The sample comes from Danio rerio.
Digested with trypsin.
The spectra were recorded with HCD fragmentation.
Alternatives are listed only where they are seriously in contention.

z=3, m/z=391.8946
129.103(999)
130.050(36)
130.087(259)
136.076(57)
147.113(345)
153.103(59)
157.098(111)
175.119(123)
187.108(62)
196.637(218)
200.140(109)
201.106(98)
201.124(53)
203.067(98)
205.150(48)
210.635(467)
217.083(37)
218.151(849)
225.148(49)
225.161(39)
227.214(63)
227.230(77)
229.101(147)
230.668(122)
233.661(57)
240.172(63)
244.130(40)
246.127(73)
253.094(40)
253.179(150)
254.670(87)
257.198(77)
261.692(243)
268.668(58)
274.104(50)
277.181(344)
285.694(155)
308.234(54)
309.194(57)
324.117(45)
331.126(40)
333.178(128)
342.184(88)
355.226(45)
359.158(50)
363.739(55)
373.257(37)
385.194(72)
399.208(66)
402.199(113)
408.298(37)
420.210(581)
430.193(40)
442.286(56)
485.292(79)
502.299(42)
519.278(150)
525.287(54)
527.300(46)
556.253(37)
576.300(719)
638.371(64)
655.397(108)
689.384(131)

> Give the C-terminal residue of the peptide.
Lysine, i.e. K.

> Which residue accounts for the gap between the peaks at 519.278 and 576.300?
Between the peaks lies a gap of 57.022, matching glycine (G), for which the residue mass is 57.021.

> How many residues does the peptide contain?
Residues: 11.

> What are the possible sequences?
KKPMLGVSDAK (secure)

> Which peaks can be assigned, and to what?
147.113 (y1) | 218.151 (y2) | 333.178 (y3) | 420.210 (y4) | 519.278 (y5) | 576.300 (y6) | 689.384 (y7) | 257.198 (b2) | 129.103 (b2²⁺) | 485.292 (b4) | 655.397 (b6) | 130.087 (y1-NH3) | 200.140 (y2-H2O) | 201.124 (y2-NH3) | 402.199 (y4-H2O) | 240.172 (b2-NH3) | 638.371 (b6-NH3) | 157.098 (int(GV)) | 187.108 (int(VS)) | 201.106 (int(PM-CO)) | 203.067 (int(SD)) | 229.101 (int(PM)) | 244.130 (int(GVS)) | 274.104 (int(SDA)) | 342.184 (int(PML)) | 359.158 (int(GVSD)) | 399.208 (int(PMLG))

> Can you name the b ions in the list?
b2, b4 and b6.

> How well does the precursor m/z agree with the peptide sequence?
+2.8 ppm, based on a calculated m/z of 391.8935.

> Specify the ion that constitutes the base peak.
Peak m/z 129.103 -> b2²⁺: the first 2 residues (KK), charge 2+.

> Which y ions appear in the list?
y1, y2, y3, y4, y5, y6 and y7.